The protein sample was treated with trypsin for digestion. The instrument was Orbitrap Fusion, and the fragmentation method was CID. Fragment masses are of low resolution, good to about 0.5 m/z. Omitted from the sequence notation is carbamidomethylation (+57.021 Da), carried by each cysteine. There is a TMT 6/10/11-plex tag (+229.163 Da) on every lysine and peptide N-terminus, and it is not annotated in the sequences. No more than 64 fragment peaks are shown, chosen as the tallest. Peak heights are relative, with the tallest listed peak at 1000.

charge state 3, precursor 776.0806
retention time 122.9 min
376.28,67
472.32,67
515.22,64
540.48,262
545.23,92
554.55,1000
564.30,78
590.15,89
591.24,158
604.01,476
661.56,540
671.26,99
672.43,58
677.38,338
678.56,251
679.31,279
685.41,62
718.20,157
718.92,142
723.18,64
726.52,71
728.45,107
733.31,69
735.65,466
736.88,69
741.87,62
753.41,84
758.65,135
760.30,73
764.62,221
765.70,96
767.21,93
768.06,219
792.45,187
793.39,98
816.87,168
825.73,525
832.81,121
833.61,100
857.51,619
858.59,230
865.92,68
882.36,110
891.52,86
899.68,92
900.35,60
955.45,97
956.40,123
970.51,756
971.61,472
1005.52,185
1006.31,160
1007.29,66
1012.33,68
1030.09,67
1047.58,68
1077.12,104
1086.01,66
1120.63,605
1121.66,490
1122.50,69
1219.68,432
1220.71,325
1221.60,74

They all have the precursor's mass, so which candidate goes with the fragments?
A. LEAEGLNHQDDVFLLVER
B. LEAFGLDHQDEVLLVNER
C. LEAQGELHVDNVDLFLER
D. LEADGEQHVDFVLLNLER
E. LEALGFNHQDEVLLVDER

Option C: LEAQGELHVDNVDLFLER.

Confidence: secure, 99%
Matched peaks:
- 472.32: b2
- 554.55: b8++
- 564.30: y4
- 604.01: b9++
- 661.56: b10++
- 677.38: y5
- 679.31: y11++
- 726.52: y12-H2O++
- 728.45: b5
- 735.65: y12++
- 768.06: b12++
- 792.45: y6
- 793.39: y6 isotope
- 825.73: b13++
- 857.51: b6
- 858.59: b6 isotope
- 882.36: b14++
- 891.52: y7
- 955.45: b15++
- 970.51: b7
- 971.61: b7 isotope
- 1005.52: y8
- 1012.33: b16++
- 1120.63: y9
- 1121.66: y9 isotope
- 1219.68: y10
- 1220.71: y10 isotope